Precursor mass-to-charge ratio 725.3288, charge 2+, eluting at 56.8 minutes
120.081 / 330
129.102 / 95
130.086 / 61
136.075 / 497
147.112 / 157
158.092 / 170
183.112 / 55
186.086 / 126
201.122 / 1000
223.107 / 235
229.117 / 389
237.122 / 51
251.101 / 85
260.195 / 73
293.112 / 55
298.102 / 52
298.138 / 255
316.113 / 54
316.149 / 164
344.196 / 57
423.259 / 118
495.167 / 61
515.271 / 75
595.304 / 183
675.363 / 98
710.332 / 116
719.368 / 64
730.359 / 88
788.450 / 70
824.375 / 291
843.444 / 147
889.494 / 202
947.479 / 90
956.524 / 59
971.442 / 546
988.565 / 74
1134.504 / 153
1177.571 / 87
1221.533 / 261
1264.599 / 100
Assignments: 147.112: y1, 260.195: y2, 423.259: y3, 595.304: y5, 710.332: y6, 824.375: y7, 971.442: y8, 1134.504: y9, 1221.533: y10, 229.117: b2, 316.149: b3, 129.102: y1-H2O, 130.086: y1-NH3, 298.138: b3-H2O, 201.122: a2, 223.107: internal SY-CO, 251.101: internal SY, 120.081: immonium F, 136.075: immonium Y
Ranked matches:
1. DLSYFNDGDYIK	very strong, 99%
Chemical formula: C66H92N14O23; Explained intensity: 73%; Bonds covered: 9 of 11; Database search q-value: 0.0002; Protein match: Alpha-1,4 glucan phosphorylase (LOC116296092, A0A6P8HU41); Position in protein: 257-268; Neutral mass: 1448.643 Da; Specificity: one end was not made by the enzyme; Residues whose order the peaks leave open: D1-L2, G8-D9

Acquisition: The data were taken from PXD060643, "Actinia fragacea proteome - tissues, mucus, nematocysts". Sample species: Actinia fragacea. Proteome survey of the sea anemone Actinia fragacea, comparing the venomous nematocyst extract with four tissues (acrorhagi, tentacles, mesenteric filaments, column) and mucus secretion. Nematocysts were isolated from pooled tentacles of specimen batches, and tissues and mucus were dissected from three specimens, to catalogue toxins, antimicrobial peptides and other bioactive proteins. Recorded for this sample: extract: SDT buffer protein extract, trypsin digest. Protein digestion was performed with trypsin. Acquisition: HCD on Q Exactive HF.